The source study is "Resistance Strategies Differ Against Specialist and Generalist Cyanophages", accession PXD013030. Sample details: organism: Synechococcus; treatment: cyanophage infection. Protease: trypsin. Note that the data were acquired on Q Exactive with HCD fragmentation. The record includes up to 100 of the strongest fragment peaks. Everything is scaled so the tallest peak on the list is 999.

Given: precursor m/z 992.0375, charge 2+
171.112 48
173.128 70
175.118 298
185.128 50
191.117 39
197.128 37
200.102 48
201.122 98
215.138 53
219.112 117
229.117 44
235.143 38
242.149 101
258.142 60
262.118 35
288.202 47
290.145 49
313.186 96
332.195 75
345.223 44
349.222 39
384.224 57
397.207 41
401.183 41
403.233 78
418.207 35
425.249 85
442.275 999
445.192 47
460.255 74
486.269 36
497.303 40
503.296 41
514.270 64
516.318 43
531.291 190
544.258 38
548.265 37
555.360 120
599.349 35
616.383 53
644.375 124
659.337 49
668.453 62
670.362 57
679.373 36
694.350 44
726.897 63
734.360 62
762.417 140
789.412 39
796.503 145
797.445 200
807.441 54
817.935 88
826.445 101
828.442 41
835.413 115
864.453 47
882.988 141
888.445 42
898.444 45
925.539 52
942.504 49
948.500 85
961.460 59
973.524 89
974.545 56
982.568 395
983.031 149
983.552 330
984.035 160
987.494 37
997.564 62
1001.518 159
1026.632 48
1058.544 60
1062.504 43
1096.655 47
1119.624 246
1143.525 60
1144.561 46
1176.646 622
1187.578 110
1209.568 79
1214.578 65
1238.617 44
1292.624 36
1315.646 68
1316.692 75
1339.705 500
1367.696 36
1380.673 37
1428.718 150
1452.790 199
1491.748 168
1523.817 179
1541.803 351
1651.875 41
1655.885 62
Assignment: FALQALYGHGEGALIPGIR
Posterior probability: 99%
Mods: none
Chemical formula: C92H143N25O24
Mass error: -6.7 ppm
Share of listed intensity explained: 67%
Bond coverage: 16 of 18
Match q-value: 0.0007
Observed mass: 1982.060 Da
Order not fixed by the main ion series: F1-A2, G12-A13
Assignments: y(1)+ = 175.118, y(2)+ = 288.202, y(3)+ = 345.223, y(4)+ = 442.275, y(5)+ = 555.360, y(8)+ = 796.503, y(9)+ = 925.539, y(10)+ = 982.568, y(11)+ = 1119.624, y(12)+ = 1176.646, y(13)+ = 1339.705, y(13)++ = 670.362, y(14)+ = 1452.790, y(14)++ = 726.897, y(15)+ = 1523.817, y(15)++ = 762.417, y(16)+ = 1651.875, y(16)++ = 826.445, y(17)++ = 882.988, b(2)+ = 219.112, b(3)+ = 332.195, b(4)+ = 460.255, b(5)+ = 531.291, b(6)+ = 644.375, b(7)+ = 807.441, b(8)+ = 864.453, b(9)+ = 1001.518, b(10)+ = 1058.544, b(11)+ = 1187.578, b(13)+ = 1315.646, b(14)+ = 1428.718, b(15)+ = 1541.803, y(4)-NH3+ = 425.249, y(16)-NH3++ = 817.935, b(5)-NH3+ = 514.270, a(2)+ = 191.117, a(5)+ = 503.296, a(6)+ = 616.383, a(9)+ = 973.524, prec-H2O++ = 983.031, int. GI = 171.112, int. AL = 185.128, int. QA = 200.102, int. LQ = 242.149, int. ALQ = 313.186, int. ALQA = 384.224